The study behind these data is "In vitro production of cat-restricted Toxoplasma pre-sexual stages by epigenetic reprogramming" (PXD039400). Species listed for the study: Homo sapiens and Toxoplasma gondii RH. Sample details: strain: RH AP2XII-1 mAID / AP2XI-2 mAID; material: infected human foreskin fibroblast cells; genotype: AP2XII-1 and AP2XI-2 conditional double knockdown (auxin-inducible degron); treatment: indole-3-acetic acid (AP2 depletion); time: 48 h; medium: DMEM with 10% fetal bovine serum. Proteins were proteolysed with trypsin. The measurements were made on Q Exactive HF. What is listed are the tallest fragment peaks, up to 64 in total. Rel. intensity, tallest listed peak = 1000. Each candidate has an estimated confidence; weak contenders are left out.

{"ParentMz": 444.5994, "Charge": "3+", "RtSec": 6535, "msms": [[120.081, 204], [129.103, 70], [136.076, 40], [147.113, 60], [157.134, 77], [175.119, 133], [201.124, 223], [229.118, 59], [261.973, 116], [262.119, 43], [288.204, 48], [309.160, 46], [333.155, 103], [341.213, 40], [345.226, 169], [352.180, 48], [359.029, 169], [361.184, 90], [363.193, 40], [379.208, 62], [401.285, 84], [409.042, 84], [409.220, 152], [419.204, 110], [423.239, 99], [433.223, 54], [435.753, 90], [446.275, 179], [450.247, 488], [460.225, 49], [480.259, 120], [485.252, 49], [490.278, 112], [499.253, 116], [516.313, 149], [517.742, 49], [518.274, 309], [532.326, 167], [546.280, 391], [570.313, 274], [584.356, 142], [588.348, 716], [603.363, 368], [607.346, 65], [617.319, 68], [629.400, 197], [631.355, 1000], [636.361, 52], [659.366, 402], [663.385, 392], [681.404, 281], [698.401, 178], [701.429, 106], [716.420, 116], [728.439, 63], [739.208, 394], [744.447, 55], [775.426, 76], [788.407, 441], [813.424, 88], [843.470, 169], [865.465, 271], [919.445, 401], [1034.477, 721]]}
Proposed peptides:
* FRDVLIGSVVAR [0.99]
Modified residues: none | Chemical formula: C60H102N18O16 | Mass error: +3.2 ppm | Bond coverage: 6 of 11 | Order not fixed by the main ion series: F1-D3, G7-V9, V10-A11
Identified fragments:
120.081 immonium F
175.119 y1
345.226 y3
419.204 b3
435.753 b8-18^2+
490.278 a4
518.274 b4
584.356 y11-17^2+
588.348 y6
603.363 a5
631.355 b5
701.429 y7
744.447 b6